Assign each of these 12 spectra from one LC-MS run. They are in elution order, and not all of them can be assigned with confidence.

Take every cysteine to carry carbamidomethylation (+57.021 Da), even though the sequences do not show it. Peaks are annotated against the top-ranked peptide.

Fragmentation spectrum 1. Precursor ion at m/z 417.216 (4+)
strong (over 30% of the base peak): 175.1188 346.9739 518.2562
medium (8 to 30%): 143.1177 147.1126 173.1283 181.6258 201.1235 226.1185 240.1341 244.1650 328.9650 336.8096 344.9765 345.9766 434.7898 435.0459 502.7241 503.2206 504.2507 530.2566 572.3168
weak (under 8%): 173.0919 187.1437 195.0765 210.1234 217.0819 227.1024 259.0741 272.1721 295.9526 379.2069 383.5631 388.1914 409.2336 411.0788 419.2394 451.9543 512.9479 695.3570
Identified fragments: -
Plausible peptides: not identified
Neutral mass: 1664.835 Da

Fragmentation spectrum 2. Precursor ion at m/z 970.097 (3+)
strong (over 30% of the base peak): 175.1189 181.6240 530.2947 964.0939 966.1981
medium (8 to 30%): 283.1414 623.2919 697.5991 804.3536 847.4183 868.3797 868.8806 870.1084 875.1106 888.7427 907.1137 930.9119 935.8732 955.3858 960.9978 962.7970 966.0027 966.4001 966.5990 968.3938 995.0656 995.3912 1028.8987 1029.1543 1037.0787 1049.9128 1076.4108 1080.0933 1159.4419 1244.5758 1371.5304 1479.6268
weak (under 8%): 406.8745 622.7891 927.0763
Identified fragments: -
Plausible peptides: no reliable match
Neutral mass: 2907.269 Da

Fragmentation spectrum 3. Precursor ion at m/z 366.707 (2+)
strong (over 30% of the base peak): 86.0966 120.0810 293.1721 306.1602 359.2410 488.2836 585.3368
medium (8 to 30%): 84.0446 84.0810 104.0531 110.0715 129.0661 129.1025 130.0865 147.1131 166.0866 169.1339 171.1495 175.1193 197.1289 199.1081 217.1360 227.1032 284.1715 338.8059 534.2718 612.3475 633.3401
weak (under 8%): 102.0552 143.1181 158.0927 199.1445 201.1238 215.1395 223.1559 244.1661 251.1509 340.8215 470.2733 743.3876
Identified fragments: 147.1131 y1 +K, 488.2836 y5, 585.3368 y6 +P, 293.1721 y6++, 129.1025 y1-H2O, 130.0865 y1-NH3, 217.1360 a2, 84.0810 K-NH3 immonium, 120.0810 F immonium
Plausible peptides:
  FPAGNVK, probability 65%
  other, probability 35%
Neutral mass: 731.399 Da

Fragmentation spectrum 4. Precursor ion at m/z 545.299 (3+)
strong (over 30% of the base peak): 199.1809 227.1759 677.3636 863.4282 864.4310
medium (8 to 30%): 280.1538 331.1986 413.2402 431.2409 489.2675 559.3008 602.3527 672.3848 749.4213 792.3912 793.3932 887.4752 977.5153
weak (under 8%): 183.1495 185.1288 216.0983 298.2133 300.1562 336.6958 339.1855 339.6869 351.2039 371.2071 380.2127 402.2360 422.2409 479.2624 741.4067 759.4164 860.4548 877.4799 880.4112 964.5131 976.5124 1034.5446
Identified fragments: 431.2409 y3 +QQR, 559.3008 y4 +Q, 280.1538 y4++, 672.3848 y5 +I, 336.6958 y5++
Plausible peptides:
  KGDAISYARIQQQR, probability 40%
  other, probability 60%
Neutral mass: 1632.875 Da
Likely interfering peptide: LLADPTGAFGK (2+, m/z 545.30): 227.1759 b2, 298.2133 b3, 351.2039 y3, 413.2402 b4, 422.2409 y4, 479.2624 y5, 677.3636 y7, 792.3912 y8, 863.4282 y9

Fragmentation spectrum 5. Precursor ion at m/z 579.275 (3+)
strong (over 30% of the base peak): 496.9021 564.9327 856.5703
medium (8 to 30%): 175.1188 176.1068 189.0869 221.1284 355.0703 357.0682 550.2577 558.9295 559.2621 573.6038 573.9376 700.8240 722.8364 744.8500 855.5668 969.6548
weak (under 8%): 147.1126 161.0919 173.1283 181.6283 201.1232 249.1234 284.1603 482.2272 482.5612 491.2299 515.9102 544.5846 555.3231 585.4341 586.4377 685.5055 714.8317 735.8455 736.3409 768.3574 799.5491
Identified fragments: -
Plausible peptides: no confident match
Neutral mass: 1734.803 Da

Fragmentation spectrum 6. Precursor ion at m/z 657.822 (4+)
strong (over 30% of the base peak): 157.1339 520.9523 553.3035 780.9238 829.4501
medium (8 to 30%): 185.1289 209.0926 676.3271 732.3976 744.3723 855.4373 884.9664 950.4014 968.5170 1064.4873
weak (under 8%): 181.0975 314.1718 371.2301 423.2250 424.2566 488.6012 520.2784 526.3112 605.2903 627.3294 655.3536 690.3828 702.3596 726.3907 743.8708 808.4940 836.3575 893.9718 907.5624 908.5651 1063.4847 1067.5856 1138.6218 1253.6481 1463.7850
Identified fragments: -
Plausible peptides: unidentified
Neutral mass: 2627.259 Da
Part of the spectrum fits: AIEPPPLDAVIEAEHTLR (3+, m/z 657.69): 185.1289 b2, 314.1718 b3, 526.3112 y4, 655.3536 y5, 726.3907 y6, 855.4373 y7, 968.5170 y8, 1067.5856 y9, 1138.6218 y10, 1253.6481 y11, 1463.7850 y13

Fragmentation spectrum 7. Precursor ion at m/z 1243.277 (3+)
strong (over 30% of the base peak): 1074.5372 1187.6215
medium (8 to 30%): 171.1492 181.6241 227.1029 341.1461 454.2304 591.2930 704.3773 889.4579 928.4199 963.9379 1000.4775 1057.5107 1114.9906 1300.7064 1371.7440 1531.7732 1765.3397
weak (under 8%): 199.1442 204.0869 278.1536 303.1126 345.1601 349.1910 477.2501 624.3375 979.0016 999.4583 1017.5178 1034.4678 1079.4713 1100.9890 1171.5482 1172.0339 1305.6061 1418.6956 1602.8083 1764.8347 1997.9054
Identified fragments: -
Plausible peptides: unidentified
Neutral mass: 3726.809 Da
Part of the spectrum fits: VVPENLGLQEGTHELCYNAACALIGQGQLNQAMK (3+, m/z 1242.94): 199.1442 b2, 278.1536 y2, 349.1910 y3, 477.2501 y4, 591.2930 y5, 704.3773 y6, 889.4579 y8, 1017.5178 y9, 1074.5372 y10, 1187.6215 y11, 1300.7064 y12, 1371.7440 y13, 1531.7732 y14, 1602.8083 y15

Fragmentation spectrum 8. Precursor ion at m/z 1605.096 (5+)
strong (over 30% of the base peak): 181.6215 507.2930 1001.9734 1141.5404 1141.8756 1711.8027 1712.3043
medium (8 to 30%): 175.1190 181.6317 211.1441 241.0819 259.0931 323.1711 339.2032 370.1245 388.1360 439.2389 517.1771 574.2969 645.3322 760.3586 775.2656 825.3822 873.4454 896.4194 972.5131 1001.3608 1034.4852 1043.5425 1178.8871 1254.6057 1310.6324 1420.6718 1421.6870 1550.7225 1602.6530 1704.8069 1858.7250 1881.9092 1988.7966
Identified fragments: -
Plausible peptides: no confident match
Neutral mass: 8020.444 Da

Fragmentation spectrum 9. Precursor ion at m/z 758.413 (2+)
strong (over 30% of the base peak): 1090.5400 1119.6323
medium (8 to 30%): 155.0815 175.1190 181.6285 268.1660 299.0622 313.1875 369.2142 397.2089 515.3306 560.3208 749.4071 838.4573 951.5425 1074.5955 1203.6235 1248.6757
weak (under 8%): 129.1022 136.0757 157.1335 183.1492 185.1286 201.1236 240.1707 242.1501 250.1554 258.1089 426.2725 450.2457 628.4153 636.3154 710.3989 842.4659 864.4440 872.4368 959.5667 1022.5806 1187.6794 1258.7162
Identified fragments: -
Plausible peptides: unknown
Neutral mass: 1514.811 Da
Part of the spectrum fits: GPLEPALQFLFQR (2+, m/z 758.42): 155.0815 b2, 175.1190 y1, 268.1660 b3, 397.2089 b4, 450.2457 y3, 710.3989 y5, 838.4573 y6, 951.5425 y7, 1022.5806 y8, 1119.6323 y9, 1248.6757 y10

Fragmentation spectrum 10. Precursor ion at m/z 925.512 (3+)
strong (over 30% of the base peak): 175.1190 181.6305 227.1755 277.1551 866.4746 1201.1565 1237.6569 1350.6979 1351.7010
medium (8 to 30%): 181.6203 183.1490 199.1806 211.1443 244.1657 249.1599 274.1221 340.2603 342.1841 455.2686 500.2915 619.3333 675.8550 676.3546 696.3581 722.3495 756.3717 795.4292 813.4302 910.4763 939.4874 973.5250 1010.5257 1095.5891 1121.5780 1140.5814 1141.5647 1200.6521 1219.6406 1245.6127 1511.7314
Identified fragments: 244.1657 y2 +PK, 795.4292 y14++, 866.4746 y16++ +AA, 277.1551 b2 +IY, 455.2686 b4-H2O, 1200.6521 b22-H2O++, 249.1599 a2, 1201.1565 b22-H2O++ isotope
Plausible peptides:
  IYVPLMLVNAADDPLVHESLLNIPK, probability 40%
  other, probability 60%
Neutral mass: 2773.514 Da

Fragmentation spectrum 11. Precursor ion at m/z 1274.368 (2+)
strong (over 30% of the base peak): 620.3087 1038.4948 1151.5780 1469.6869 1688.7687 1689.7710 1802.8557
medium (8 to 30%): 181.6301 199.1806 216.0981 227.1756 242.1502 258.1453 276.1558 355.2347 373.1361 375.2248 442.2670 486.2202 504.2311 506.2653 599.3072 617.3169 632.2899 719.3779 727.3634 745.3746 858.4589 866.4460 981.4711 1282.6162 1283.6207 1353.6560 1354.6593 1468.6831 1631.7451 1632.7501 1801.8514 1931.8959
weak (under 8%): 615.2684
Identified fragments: -
Plausible peptides: no reliable match
Neutral mass: 2546.721 Da
Part of the spectrum fits: ILQSSSEIGYDAMLGDFVNMVEK (2+, m/z 1273.62): 227.1756 b2, 276.1558 y2, 355.2347 b3, 375.2248 y3, 442.2670 b4, 506.2653 y4, 620.3087 y5, 719.3779 y6, 745.3746 b7, 858.4589 b8, 866.4460 y7, 981.4711 y8, 1038.4948 y9, 1151.5780 y10, 1282.6162 y11, 1353.6560 y12, 1468.6831 y13, 1631.7451 y14, 1688.7687 y15, 1801.8514 y16

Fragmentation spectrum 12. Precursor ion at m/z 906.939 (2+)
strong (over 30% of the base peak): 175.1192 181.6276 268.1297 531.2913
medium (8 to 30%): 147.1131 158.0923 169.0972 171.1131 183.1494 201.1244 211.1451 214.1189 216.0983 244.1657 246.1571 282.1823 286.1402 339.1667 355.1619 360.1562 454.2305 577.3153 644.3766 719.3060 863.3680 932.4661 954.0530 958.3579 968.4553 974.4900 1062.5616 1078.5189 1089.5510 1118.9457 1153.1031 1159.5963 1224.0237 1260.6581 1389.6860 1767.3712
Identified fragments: -
Plausible peptides: unassigned
Neutral mass: 1811.863 Da

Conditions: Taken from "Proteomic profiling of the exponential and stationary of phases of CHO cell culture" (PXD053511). The sample material stems from Cricetulus griseus. Recorded for this sample: strain: CHO-K1GS (non-antibody producing); material: cell pellet; medium: CD FortiCHO with 4 mM L-glutamine; treatment: cycloheximide before harvest; dose: 100 µg/ml for 5 min; time: 96 h (exponential phase). Proteolytic enzyme: trypsin. Fragmentation: HCD; instrument: Orbitrap Eclipse.